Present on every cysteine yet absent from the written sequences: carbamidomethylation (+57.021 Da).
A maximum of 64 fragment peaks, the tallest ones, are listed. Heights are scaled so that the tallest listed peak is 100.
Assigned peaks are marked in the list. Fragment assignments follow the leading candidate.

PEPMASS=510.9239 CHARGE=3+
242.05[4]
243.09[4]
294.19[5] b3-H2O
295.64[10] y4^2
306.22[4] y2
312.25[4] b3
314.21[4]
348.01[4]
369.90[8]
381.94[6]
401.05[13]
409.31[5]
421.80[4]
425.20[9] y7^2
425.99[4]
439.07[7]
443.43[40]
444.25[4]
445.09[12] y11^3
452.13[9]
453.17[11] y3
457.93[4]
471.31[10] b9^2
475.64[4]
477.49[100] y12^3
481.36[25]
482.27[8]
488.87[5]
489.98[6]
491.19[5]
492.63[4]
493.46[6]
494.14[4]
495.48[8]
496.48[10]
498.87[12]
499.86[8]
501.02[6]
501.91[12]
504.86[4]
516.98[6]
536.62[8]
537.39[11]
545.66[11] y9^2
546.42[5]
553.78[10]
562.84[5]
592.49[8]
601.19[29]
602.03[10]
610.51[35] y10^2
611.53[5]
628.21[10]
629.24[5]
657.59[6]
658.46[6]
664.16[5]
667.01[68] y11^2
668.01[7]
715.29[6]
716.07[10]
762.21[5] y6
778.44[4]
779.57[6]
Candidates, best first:
1. TPLEQLSGDHFMR: firm
Elemental formula: C66H103N19O21S | Calculated monoisotopic mass: 1529.7297 Da | Bonds covered: 9 of 12 | Order not fixed by the main ion series: Q5-L6, G8-D9, M12-R13

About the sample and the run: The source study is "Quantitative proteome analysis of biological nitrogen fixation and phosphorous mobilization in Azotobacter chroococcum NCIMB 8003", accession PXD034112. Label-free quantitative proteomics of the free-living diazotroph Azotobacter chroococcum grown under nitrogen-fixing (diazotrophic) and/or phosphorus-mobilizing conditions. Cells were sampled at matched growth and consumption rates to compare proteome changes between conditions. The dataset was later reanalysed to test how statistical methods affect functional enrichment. Recorded for this sample: organism: Azotobacter chroococcum; strain: NCIMB 8003; material: cells. The sample was digested using trypsin. Which instrument and fragmentation? Orbitrap Fusion and CID. Low-resolution MS/MS; allow 0.5 m/z on fragment masses.